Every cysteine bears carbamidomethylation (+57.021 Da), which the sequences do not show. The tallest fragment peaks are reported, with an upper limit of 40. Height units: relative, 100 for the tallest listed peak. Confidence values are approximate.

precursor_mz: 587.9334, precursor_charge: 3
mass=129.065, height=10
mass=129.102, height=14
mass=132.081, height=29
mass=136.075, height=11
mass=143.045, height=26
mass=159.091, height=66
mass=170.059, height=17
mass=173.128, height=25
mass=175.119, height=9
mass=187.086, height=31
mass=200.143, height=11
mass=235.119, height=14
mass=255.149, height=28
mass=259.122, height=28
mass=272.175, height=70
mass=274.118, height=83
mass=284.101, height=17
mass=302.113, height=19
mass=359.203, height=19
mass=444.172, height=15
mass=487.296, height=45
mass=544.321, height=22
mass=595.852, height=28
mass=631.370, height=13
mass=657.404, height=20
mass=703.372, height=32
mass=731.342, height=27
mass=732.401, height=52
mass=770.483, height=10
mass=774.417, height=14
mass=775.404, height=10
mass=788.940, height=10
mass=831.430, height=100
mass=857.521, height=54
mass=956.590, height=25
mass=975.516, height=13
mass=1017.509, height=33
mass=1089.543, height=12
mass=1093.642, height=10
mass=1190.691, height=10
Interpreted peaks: 831.43: y8 | 274.12: a2 | 159.09: Imm-W | 487.30: y4 | 1017.51: y9 | 703.37: y6 | 302.11: b2 | 284.10: b2-H2O | 129.10: y1-H2O
Possible identities:
1. DWGAEDAWGATDSRPK, probability 90%
Mods: none
Elemental formula: C76H108N22O27
Precursor mass error: +1.7 ppm
Share of listed intensity explained: 38%
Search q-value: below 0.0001
Source protein: Sec39 domain-containing protein (SMACR_04042, A0A8S8ZZ44)
Organism: Sordaria macrospora
Precursor neutral mass: 1760.778 Da
Order taken from the database: D1-W2, G3-A7, G9-A10, T11-D12, S13-K16
Probably co-isolated: WISDAPHVSILGKPSR (3+, m/z 588.32): 175.12: y1 | 359.20: y3 | 544.32: y5 | 657.40: y6 | 770.48: y7 | 857.52: y8 | 956.59: y9 | 1093.64: y10 | 1190.69: y11

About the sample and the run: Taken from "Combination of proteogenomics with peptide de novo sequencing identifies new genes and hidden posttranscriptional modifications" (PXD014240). organism=Sordaria macrospora. Sample conditions: strain: R19027 (wild type); genotype: wild type; genome: PRJNA391581; material: mycelium; time: 7 days; medium: BMM liquid medium; method: trypsin digestion, pH 8. Protein cleavage by trypsin.